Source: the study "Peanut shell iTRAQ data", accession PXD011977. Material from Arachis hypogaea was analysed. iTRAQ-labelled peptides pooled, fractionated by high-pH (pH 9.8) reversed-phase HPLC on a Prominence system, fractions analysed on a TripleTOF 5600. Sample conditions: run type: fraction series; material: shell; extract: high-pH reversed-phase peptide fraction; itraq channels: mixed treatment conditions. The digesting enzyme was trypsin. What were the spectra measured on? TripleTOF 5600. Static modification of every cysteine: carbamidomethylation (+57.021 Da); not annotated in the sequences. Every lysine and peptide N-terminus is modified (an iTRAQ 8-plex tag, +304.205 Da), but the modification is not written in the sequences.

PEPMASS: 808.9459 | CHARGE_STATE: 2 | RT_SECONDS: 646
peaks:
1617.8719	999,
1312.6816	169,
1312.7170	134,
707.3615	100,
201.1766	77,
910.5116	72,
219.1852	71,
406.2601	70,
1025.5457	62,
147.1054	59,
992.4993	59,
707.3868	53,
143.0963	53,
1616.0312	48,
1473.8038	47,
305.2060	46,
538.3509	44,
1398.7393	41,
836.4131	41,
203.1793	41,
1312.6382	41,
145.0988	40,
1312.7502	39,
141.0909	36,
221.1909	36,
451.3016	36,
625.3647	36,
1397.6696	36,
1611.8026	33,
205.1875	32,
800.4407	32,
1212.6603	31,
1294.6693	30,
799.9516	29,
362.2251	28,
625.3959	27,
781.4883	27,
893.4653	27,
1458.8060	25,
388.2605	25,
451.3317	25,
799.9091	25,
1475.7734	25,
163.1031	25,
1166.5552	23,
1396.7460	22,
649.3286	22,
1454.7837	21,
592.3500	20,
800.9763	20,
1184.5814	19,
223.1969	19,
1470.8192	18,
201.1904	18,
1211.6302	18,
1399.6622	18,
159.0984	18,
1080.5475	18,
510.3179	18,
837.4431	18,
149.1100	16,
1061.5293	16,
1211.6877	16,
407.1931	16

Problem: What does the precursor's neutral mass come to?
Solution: Applying (m/z − 1.00728) × 2 yields 1615.877 Da.

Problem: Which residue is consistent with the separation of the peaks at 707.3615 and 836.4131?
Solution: Between the peaks lies a gap of 129.0516, matching glutamate (E), for which the residue mass is 129.0426.

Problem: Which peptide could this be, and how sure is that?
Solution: {"TWDEGVSSK": "almost certain, 99%"}

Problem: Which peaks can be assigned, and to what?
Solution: {"b3": 707.3615, "y6": 910.5116, "b1": 406.2601, "y7": 1025.5457, "b6": 992.4993, "y2": 538.3509, "b4": 836.4131, "precursor-NH3(2+)": 800.4407, "b8": 1166.5552, "b2": 592.3500, "y8": 1211.6302, "b7-H2O": 1061.5293}

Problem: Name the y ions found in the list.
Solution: y2, y6, y7 and y8.

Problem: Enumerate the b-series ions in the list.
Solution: b1, b2, b3, b4, b6 and b8.

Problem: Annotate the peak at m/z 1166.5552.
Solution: m/z 1166.5552 is b8: the first 8 residues (TWDEGVSS), charge 1+.